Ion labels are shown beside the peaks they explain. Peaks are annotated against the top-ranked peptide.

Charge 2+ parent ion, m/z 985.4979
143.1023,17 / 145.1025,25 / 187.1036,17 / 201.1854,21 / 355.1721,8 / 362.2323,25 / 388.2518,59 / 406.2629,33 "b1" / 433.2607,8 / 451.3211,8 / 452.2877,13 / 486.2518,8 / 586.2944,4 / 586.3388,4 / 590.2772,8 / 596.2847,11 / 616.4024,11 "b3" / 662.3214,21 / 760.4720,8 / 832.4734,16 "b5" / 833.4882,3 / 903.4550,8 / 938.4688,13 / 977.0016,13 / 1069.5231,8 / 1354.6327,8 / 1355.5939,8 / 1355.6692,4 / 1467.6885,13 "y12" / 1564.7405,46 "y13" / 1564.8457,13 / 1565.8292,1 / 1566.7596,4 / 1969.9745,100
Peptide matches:
#1 (itraq8)-TPLSEAEFEEIMNR 90%
Mods: an iTRAQ 8-plex tag on the N-terminus | Molecular formula: C78[13C]7H136N21[15N]O29S | Calculated mass: 1968.9769 Da | Matched intensity: 21% | Backbone bonds with an ion: 4 of 13 | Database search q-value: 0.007 | Residues the ladder does not order: S4-E5, A6-R14

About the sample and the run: The biological source of the sample is Homo sapiens. Recorded for this sample: strain: Calu-3; material: cells. The protein sample was treated with trypsin for digestion. Mass spectrometer used: TripleTOF 5600.